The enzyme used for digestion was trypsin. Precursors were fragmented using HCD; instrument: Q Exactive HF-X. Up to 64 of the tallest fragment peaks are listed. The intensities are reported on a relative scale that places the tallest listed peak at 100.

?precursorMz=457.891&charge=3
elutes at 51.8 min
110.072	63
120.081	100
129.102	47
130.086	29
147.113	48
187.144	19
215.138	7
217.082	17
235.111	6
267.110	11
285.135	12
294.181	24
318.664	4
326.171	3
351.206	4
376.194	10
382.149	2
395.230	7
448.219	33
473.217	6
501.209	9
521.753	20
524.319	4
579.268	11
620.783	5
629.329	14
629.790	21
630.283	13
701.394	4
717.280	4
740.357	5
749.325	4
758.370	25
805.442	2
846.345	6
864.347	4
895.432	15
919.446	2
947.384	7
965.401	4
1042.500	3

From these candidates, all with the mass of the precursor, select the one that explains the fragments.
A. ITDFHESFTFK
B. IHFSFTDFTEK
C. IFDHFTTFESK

A, that is, ITDFHESFTFK.

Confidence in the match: almost certain
Assignments:
147.11 → y1+
294.18 → y2+
395.23 → y3+
629.33 → y5+
758.37 → y6+
895.43 → y7+
448.22 → y7++
1042.50 → y8+
521.75 → y8++
579.27 → y9++
629.79 → y10++
215.14 → b2+
129.10 → y1-H2O+
130.09 → y1-NH3+
740.36 → y6-H2O+
620.78 → y10-H2O++
187.14 → a2+
217.08 → internal TD
267.11 → internal HE
285.14 → internal FH
501.21 → internal TDFH
110.07 → Imm-H
120.08 → Imm-F